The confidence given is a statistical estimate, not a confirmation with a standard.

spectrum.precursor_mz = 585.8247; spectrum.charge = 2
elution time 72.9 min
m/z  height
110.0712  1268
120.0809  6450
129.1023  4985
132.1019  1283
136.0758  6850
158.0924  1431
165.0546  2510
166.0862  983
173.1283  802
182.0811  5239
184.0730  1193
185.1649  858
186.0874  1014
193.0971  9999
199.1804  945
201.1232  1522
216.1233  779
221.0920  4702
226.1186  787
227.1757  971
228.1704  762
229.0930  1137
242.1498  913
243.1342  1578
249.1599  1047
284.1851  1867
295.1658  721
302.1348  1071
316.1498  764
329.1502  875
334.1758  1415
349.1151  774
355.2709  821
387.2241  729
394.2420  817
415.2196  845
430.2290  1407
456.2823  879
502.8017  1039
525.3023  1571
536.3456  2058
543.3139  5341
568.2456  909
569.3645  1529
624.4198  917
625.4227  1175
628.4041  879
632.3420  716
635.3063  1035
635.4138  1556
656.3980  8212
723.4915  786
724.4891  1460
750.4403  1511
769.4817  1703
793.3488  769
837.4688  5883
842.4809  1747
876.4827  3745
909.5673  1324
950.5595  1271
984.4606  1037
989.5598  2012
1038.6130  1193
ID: GYISDVKLLY
Confidence in the match: 0.99
Monoisotopic mass: 1169.6332 Da
Explained intensity: 43%
Bonds covered: 7 of 9
Source protein: Coagulation factor XIII B chain (F13B, P05160)
Residues the ladder does not order: G1-Y2, K7-L8
Interpreted peaks: 182.0811: y1 +Y, 295.1658: y2 +L, 536.3456: y4 +KL, 635.4138: y5 +V, 750.4403: y6 +D, 837.4688: y7 +S, 950.5595: y8 +I, 221.0920: b2 +GY, 334.1758: b3 +I, 635.3063: b6 +SDV, 876.4827: b8 +KL, 989.5598: b9 +L, 430.2290: b8-NH3²⁺, 193.0971: a2, 302.1348: internal-SDV, 316.1498: internal-ISD, 355.2709: internal-KLL, 415.2196: internal-ISDV, 456.2823: internal-DVKL, 136.0758: Y immonium

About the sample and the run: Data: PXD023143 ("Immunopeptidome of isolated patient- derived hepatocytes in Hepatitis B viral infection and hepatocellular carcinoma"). Sample organism: Homo sapiens. Sample details: extract: HLA-I bound peptides (immunoprecipitation). There was no protease digestion in this experiment. Fragmentation was carried out by HCD, with Orbitrap Fusion Lumos as the instrument.